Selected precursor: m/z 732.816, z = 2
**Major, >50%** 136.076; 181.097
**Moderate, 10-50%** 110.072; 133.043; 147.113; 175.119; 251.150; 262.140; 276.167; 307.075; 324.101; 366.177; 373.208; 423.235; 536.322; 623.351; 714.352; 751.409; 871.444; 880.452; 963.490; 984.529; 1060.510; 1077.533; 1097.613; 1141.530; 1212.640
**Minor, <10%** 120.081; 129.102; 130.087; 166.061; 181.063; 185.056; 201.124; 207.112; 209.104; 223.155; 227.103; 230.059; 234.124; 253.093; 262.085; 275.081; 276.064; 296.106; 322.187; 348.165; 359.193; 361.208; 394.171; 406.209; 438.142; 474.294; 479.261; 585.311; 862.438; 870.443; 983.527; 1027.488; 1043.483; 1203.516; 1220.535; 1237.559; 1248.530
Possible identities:
- YC(+57.02)NM(+15.99)EQSLFTR [99%]
PTMs: carbamidomethylation on C2 and oxidation on M4
Formula: C61H93N17O21S2
Calculated monoisotopic mass: 1463.6173 Da
Intensity explained: 48%
Bonds covered: 9 of 10
Residues whose order the peaks leave open: Y1-C2
Matched peaks: y1 = 175.12 | y2 = 276.17 | y3 = 423.24 | y4 = 536.32 | y5 = 623.35 | y6 = 751.41 | y7 = 880.45 | y8 = 1027.49 | y9 = 1141.53 | b2 = 324.10 | b3 = 438.14 | y3-NH3 = 406.21 | y7-H2O = 862.44 | y8-CH4SO = 963.49 | y9-CH4SO = 1077.53 | y10-CH4SO = 1237.56 | a2 = 296.11 | imm F = 120.08 | imm C(cam) = 133.04 | imm Y = 136.08

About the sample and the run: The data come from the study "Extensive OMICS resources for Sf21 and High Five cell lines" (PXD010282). Organisms in this study: Spodoptera frugiperda and Trichoplusia ni. The sample: strain: Sf21; material: cells; extract: tryptic peptides, high pH reversed-phase prefractionated; method: MaxQuant Andromeda peak list, HCD FTMS. Enzyme used for proteolysis: trypsin. These are deconvoluted peaks, so an ion of higher charge, the precursor included, can appear at its 1+ m/z.